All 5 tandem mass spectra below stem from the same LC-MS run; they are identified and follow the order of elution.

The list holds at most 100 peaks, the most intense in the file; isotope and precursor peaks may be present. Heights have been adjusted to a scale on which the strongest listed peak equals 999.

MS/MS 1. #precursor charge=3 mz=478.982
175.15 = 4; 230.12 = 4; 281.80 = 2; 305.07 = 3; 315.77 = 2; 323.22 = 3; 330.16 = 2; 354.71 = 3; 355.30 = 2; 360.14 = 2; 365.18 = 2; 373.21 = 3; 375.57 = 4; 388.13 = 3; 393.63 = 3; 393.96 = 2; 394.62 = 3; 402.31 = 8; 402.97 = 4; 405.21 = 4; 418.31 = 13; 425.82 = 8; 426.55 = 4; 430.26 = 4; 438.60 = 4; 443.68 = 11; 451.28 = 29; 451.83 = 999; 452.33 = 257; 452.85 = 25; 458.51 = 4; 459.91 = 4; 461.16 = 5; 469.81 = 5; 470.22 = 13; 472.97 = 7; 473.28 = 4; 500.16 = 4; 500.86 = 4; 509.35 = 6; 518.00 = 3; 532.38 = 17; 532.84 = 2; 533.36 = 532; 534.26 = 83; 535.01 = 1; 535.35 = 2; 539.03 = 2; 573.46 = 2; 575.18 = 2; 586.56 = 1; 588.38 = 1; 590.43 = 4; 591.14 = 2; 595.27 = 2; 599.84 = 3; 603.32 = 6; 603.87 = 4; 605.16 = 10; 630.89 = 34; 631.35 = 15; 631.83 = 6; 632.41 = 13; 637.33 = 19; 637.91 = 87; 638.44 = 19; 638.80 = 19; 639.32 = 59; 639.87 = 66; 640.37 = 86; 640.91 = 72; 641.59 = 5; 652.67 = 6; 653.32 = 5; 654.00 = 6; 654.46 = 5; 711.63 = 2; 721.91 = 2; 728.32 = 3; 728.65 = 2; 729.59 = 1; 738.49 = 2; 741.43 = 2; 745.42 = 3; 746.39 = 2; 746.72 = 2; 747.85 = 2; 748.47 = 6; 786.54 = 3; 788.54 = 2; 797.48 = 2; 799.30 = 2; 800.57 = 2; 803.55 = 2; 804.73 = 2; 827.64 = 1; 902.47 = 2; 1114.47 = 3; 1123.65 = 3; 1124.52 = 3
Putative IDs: {"(+304.21)-LDVPVK(+304.21)R": 0.95}
PTMs: a TMTpro tag on the N-terminus and a TMTpro tag on K6; Chemical formula: C53[13C]14H117N13[15N]4O16; Calculated mass: 1433.9215 Da; Protein match: OpcA, an allosteric effector of glucose-6-phosphate dehydrogenase, actinobacterial (KY5_1862, A0A291Q515); Location: 223-229; Residues the ladder does not order: L1-D2, V3-K6
What each peak is:
m/z 451.83: y5++
m/z 533.36: b2+
m/z 534.26: b2+ isotope
m/z 630.89: b6++

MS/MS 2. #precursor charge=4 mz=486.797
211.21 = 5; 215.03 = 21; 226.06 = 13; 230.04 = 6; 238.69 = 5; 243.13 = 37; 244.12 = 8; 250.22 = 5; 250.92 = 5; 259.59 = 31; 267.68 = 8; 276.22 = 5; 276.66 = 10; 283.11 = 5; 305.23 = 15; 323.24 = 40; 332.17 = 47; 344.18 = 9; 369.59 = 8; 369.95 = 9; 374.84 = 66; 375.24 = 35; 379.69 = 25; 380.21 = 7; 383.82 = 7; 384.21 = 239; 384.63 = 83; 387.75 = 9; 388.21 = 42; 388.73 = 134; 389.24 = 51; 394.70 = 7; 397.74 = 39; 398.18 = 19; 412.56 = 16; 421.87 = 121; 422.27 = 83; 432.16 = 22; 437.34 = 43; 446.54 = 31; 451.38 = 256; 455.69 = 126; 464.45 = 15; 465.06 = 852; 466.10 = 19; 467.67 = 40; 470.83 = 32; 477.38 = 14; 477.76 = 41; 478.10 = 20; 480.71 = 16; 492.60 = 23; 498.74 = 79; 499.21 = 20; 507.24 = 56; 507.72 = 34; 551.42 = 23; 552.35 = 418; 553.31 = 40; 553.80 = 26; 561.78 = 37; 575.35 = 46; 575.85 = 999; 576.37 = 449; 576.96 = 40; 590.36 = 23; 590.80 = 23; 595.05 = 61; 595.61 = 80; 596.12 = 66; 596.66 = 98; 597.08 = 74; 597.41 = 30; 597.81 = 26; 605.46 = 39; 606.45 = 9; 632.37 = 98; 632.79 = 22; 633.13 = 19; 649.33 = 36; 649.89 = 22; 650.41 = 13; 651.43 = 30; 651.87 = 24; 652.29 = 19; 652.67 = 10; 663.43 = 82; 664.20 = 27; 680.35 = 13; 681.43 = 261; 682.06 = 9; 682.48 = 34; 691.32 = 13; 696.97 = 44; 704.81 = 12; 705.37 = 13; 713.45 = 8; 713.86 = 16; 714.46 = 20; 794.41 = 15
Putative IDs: {"(+304.21)-GRPVWLHIETK(+304.21)": 0.99}
PTMs: a TMTpro tag on the N-terminus and a TMTpro tag on K11; Chemical formula: C78[13C]14H148N20[15N]4O21; Calculated mass: 1943.1602 Da; Protein match: glycerophosphodiester phosphodiesterase (KY5_1352c, A0A291Q3N0); Location: 194-204; Residues the ladder does not order: G1-V4, W5-H7
What each peak is:
m/z 384.21: b7+++
m/z 422.27: b8+++
m/z 451.38: y1+
m/z 465.06: b9+++
m/z 552.35: y2+
m/z 553.31: y2+ isotope
m/z 575.85: b7++
m/z 632.37: b8++
m/z 663.43: y3-H2O+
m/z 681.43: y3+
m/z 714.46: b4+

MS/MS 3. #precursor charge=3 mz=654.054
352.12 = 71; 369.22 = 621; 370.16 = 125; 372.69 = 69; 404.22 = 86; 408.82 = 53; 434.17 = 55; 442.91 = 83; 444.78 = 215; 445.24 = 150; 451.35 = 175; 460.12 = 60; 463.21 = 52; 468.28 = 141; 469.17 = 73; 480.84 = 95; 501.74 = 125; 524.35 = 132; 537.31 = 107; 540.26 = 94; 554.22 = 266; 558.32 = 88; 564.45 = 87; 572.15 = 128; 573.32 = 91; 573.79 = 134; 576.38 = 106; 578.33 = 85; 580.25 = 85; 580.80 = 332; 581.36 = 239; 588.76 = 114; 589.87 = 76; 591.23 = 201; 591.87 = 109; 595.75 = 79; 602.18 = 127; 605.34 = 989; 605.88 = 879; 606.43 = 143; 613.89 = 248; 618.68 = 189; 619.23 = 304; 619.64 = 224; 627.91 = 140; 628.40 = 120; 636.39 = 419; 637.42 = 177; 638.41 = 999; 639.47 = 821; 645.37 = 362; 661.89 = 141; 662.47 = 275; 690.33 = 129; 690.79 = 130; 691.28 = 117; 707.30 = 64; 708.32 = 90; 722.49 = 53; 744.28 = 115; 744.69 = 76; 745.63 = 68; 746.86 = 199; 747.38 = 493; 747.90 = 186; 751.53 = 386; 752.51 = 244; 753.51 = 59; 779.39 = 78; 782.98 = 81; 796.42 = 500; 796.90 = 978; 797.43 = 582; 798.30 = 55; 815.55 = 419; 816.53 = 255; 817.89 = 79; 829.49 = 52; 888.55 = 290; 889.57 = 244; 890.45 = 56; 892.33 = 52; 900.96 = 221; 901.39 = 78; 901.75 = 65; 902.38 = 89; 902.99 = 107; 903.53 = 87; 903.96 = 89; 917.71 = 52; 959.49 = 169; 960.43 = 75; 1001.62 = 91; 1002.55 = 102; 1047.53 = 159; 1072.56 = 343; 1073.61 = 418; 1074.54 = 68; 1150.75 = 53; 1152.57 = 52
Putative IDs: {"(+304.21)-VATPAAWAHLGLVPPR": 0.99}
PTMs: a TMTpro tag on the N-terminus; Chemical formula: C86[13C]7H147N23[15N]2O21; Calculated mass: 1959.1379 Da; Protein match: Holliday junction branch migration complex subunit RuvB (ruvB, A0A291Q3I0); Location: 329-344; Residues the ladder does not order: A2-T3, P4-A6, P14-R16
What each peak is:
m/z 369.22: y3+
m/z 370.16: y3+ isotope
m/z 404.22: b1+
m/z 444.78: y8++
m/z 468.28: y4+
m/z 558.32: b3-H2O+
m/z 573.79: y10++
m/z 576.38: b3+
m/z 581.36: y5+
m/z 605.34: b9++
m/z 638.41: y6+
m/z 661.89: b10++
m/z 690.33: b11++
m/z 747.38: b12++
m/z 751.53: y7+
m/z 752.51: y7+ isotope
m/z 796.90: b13++
m/z 815.55: b6+
m/z 816.53: b6+ isotope
m/z 888.55: y8+
m/z 959.49: y9+
m/z 960.43: y9+ isotope
m/z 1001.62: b7+
m/z 1072.56: b8+

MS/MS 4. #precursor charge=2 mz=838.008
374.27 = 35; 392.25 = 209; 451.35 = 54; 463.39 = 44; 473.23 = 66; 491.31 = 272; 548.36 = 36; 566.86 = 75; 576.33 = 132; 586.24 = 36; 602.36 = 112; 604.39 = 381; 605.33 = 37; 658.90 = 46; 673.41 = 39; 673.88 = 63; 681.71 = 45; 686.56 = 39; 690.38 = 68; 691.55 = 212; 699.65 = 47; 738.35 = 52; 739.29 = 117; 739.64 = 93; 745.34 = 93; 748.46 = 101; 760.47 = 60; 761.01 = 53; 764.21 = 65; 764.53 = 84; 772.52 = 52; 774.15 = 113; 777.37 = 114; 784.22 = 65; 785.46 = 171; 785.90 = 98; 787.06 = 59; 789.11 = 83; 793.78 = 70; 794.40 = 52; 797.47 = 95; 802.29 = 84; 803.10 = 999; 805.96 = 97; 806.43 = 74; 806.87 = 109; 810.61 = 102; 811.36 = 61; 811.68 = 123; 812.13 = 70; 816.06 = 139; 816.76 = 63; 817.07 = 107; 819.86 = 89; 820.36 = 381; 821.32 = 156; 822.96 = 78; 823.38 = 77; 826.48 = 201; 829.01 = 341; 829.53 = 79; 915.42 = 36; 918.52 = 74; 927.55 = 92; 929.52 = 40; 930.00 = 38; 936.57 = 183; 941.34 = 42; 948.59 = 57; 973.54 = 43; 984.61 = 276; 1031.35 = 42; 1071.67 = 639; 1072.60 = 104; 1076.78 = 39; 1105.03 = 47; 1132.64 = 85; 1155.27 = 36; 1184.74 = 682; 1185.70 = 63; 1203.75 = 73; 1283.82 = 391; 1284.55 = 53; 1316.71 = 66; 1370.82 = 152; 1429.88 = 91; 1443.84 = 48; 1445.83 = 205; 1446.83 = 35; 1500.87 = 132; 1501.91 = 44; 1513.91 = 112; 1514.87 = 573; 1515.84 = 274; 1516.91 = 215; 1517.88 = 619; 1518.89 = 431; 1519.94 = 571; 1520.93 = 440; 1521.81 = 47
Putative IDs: {"(+304.21)-SVLSGTSPVALLAR": 0.99}
PTMs: a TMTpro tag on the N-terminus; Chemical formula: C68[13C]7H132N18[15N]2O22; Calculated mass: 1674.0001 Da; Protein match: Nicotinate-nucleotide--dimethylbenzimidazole phosphoribosyltransferase (cobT, A0A291Q6R8); Location: 93-106; Residues the ladder does not order: P8-V9
What each peak is:
m/z 392.25: b1+
m/z 463.39: a2+
m/z 491.31: b2+
m/z 576.33: a3+
m/z 604.39: b3+
m/z 605.33: b3+ isotope
m/z 673.41: b4-H2O+
m/z 691.55: b4+
m/z 739.64: y7+
m/z 748.46: b5+
m/z 826.48: y8+
m/z 829.01: parent-H2O++
m/z 918.52: b7-H2O+
m/z 927.55: y9+
m/z 936.57: b7+
m/z 984.61: y10+
m/z 1071.67: y11+
m/z 1072.60: y11+ isotope
m/z 1132.64: b9+
m/z 1184.74: y12+
m/z 1203.75: b10+
m/z 1283.82: y13+
m/z 1316.71: b11+
m/z 1429.88: b12+
m/z 1500.87: b13+
m/z 1501.91: b13+ isotope

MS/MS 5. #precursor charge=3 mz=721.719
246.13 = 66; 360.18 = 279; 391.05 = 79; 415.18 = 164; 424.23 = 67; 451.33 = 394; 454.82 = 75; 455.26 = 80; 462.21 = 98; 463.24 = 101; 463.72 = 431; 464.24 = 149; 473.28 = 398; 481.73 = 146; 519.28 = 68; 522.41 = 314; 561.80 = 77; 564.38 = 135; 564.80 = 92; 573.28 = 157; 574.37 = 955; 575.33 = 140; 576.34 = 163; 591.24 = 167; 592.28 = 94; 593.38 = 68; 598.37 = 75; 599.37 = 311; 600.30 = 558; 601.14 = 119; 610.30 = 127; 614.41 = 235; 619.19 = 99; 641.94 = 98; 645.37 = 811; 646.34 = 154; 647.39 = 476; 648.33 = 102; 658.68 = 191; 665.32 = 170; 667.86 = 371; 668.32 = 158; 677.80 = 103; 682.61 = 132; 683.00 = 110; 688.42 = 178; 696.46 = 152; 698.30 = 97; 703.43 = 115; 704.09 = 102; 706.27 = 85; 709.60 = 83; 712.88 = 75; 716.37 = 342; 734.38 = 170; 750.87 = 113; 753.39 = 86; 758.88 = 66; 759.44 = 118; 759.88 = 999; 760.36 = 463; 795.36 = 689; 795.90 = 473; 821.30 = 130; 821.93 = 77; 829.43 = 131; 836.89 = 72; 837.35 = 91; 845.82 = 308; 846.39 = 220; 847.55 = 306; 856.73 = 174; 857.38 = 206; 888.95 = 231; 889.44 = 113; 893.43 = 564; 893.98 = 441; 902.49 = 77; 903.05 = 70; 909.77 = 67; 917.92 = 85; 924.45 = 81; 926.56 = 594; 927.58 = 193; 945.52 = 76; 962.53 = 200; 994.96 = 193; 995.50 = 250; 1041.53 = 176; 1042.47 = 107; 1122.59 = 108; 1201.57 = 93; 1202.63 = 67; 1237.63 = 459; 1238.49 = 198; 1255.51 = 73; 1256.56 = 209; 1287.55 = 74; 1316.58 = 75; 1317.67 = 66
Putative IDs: {"(+304.21)-SALASLDC(+57.02)DPLAATLNAR": 0.99}
PTMs: a TMTpro tag on the N-terminus and carbamidomethylation on C8; Chemical formula: C85[13C]7H156N24[15N]2O31S; Calculated mass: 2162.1326 Da; Protein match: N-acetyltransferase domain-containing protein (KY5_5615, A0A291QGR6); Location: 60-77; Residues the ladder does not order: S1-A2
What each peak is:
m/z 246.13: y2+
m/z 360.18: y3+
m/z 424.23: b6++
m/z 454.82: y9-H2O++
m/z 463.24: b2+
m/z 463.72: y9++
m/z 473.28: y4+
m/z 561.80: b8++
m/z 574.37: y5+
m/z 575.33: y5+ isotope
m/z 576.34: b3+
m/z 610.30: b9-H2O++
m/z 645.37: y6+
m/z 646.34: y6+ isotope
m/z 647.39: b4+
m/z 648.33: b4+ isotope
m/z 667.86: b10++
m/z 716.37: y7+
m/z 734.38: b5+
m/z 758.88: y14++
m/z 759.88: b12++
m/z 795.36: b13++
m/z 829.43: y8+
m/z 836.89: b14-H2O++
m/z 845.82: b14++
m/z 847.55: b6+
m/z 893.43: b15-H2O++
m/z 902.49: b15++
m/z 926.56: y9+
m/z 927.58: y9+ isotope
m/z 962.53: b7+
m/z 995.50: b17++
m/z 1041.53: y10+
m/z 1042.47: y10+ isotope
m/z 1122.59: b8+
m/z 1201.57: y11+
m/z 1202.63: y11+ isotope
m/z 1237.63: b9+
m/z 1238.49: b9+ isotope
m/z 1316.58: y12+
m/z 1317.67: y12+ isotope

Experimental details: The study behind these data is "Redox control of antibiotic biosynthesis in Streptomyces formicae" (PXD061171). Material from Streptomyces formicae was analysed. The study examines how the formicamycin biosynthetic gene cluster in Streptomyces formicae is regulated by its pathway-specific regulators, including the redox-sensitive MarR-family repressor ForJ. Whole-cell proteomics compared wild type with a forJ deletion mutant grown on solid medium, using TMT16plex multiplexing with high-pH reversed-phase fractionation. Sample details: material: whole-cell biomass; medium: SFM agar; time: 5 days growth. Proteins were cut into peptides with trypsin. Instrument = Orbitrap Eclipse; fragmentation = CID. MS2 resolution: low (0.5 m/z tolerance).